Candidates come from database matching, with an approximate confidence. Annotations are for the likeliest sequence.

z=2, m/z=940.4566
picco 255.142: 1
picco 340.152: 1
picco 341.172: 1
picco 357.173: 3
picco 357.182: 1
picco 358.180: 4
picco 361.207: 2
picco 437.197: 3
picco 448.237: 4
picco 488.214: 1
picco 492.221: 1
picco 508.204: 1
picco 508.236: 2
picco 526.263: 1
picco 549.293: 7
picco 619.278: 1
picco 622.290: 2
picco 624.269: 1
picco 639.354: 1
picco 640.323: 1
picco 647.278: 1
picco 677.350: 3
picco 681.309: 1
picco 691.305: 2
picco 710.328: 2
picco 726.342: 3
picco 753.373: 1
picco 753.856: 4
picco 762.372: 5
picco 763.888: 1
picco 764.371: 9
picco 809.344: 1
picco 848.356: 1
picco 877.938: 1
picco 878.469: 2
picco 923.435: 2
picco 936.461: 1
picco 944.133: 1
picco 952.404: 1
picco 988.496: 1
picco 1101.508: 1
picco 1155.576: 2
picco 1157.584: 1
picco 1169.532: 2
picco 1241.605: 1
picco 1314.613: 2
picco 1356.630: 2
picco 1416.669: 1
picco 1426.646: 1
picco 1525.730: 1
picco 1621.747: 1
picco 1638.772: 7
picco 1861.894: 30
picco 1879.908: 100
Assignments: precursor (1879.908), y_7 (764.371), y_5 (549.293), y_15 (1638.772), y_14(2+) (762.372), y_14-17(2+) (753.856), y_4 (448.237), b_7 (726.342), y_6 (677.350), b_4-17 (437.197), b_3 (357.173), b_5-17 (508.236), y_3 (361.207), b_6-17 (622.290), b_12-17 (1314.613), int PANSYN (647.278), y_11 (1241.605), y_15-17 (1621.747), y_14-18(2+) (753.373), b_3-17 (340.152)
ID: QLDPANSYNLSQTSVDK [99%]
Modified residues: none
Molecular formula: C79H126N22O31
Monoisotopic mass: 1878.8959 Da
Matched intensity: 68%
Backbone bonds with an ion: 9 of 16
From protein: TonB-dependent siderophore receptor (Fjoh_2282, A5FHK9)
Position in protein: 487-503
Measured neutral mass: 1878.899 Da

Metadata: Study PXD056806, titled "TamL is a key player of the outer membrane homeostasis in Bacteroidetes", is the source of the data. The biological source of the sample is Flavobacterium johnsoniae. Proteolytic enzyme: trypsin. The spectra were recorded on timsTOF Pro.